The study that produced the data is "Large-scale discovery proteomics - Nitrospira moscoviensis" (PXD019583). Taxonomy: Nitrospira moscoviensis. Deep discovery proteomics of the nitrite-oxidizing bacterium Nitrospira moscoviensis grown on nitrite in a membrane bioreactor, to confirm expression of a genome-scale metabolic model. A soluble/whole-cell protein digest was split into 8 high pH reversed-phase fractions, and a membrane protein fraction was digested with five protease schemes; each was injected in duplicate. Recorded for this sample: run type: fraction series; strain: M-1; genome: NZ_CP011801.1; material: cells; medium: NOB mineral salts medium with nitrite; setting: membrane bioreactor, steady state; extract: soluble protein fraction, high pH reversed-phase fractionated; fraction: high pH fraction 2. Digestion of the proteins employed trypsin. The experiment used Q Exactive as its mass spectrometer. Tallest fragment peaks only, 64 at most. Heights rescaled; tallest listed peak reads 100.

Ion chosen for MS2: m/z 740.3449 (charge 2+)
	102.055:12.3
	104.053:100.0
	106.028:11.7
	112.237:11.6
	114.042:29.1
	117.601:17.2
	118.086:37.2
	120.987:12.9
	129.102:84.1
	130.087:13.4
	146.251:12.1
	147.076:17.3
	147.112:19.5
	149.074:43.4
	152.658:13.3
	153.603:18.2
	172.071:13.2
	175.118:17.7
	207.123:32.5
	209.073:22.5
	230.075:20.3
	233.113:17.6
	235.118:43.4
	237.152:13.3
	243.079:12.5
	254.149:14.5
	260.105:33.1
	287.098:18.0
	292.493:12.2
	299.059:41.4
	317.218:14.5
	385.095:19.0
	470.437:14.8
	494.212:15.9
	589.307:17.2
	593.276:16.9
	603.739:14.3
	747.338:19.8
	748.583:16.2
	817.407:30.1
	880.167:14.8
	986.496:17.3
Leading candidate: MQPHPGVTIDNGDV
Confidence: 0.90
Molecular formula: C62H98N18O22S | Calculated mass: 1478.6824 Da | Precursor error: -4.8 ppm | Explained intensity: 27% | Backbone bonds with an ion: 4 of 13 | From protein: Helix-turn-helix domain protein (NITMOv2_2937, A0A0K2GFG3) | Species: Nitrospira moscoviensis | Neutral mass: 1478.675 Da
Assignments: 104.053 is immonium M, 118.086 is y1, 260.105 is b2, 287.098 is internal-DNG, 233.113 is y2, 589.307 is internal-PHPGVT, 494.212 is b4, 254.149 is internal-PGV, 243.079 is b2-NH3